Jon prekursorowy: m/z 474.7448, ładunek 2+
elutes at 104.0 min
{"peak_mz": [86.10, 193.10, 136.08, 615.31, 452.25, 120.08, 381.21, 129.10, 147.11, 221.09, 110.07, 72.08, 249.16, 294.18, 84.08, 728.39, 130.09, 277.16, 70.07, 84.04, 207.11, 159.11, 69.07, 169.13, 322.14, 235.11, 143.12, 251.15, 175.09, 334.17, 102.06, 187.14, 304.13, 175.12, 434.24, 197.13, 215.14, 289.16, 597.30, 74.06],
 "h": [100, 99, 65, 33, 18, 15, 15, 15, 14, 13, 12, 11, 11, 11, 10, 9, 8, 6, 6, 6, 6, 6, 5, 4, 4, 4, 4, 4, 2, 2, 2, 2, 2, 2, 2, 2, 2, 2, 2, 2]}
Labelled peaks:
mz,ion
84.08,K-NH3 immonium
86.10,L/I immonium
120.08,F immonium
129.10,y1-H2O
130.09,y1-NH3
136.08,Y immonium
147.11,y1
193.10,a2
207.11,internal YA-CO
221.09,b2
235.11,internal YA
277.16,y2-NH3
294.18,y2
304.13,internal YAS-H2O
322.14,internal YAS
334.17,b3
381.21,y3
434.24,y4-H2O
452.25,y4
597.30,y5-H2O
615.31,y5
728.39,y6
Match: GYIYASFK [confident]
PTMs: none
Calculated monoisotopic mass: 947.4753 Da
Error: -0.2 ppm
Explained intensity: 84%
Bonds covered: 6 of 7
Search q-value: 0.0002
Source protein: Polyamine aminopropyltransferase (speE, O25503)
Organism: Helicobacter pylori
Neutral mass: 947.475 Da
Residues whose order the peaks leave open: G1-Y2

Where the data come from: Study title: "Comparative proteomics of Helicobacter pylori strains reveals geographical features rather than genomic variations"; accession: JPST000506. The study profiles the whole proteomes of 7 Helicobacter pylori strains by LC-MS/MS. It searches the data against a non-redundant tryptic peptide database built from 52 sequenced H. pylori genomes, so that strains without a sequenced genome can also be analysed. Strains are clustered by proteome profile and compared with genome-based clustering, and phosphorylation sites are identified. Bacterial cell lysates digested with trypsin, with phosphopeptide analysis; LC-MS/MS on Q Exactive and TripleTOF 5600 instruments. Conditions of this sample: organism: Helicobacter pylori. The peptides come from proteins digested with trypsin.